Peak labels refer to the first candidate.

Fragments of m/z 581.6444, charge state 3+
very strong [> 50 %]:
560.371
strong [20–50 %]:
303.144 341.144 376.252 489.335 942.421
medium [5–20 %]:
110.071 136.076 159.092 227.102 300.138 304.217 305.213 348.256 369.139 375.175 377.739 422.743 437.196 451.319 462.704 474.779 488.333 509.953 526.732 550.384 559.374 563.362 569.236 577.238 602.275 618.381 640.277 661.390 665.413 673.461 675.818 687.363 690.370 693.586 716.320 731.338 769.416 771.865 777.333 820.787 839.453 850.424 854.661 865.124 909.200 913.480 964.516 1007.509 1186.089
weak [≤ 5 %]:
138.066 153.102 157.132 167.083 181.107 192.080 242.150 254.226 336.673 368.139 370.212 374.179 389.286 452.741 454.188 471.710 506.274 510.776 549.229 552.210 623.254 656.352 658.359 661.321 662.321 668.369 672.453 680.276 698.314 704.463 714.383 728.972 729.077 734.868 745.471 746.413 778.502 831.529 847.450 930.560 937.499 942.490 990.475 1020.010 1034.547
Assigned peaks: 110.071: imm. H, 300.138: int PMA, 303.144: y2+, 305.213: cleaved tag, 341.144: int PEN, 348.256: a1+, 374.179: y3+, 376.252: b1+, 437.196: int PMAH, 462.704: y8-H2O++, 471.710: y8++, 489.335: b2+, 526.732: y9-H2O++, 560.371: b3+, 569.236: int PENPM, 602.275: y5+, 640.277: int PENPMA, 673.461: b4+, 716.320: y6+, 942.421: y8+
Peptide call: (tmtpro)-AIALQPENPMAHF
Reliability: 0.99
Mods: a TMTpro tag on the N-terminus; Calculated mass: 1741.9146 Da; Matched intensity: 43%; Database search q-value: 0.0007; Taxon: Homo sapiens; Observed mass: 1741.911 Da; Specificity: one end was not made by the enzyme

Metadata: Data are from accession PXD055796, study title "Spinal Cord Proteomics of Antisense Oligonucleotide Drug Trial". Sample from Homo sapiens. Recorded for this sample: run type: fraction series; material: spinal cord tissue; extract: high-pH reversed-phase peptide fraction; fraction: 87. The proteins underwent trypsin digestion. MS instrument: Orbitrap Astral | fragmentation: HCD.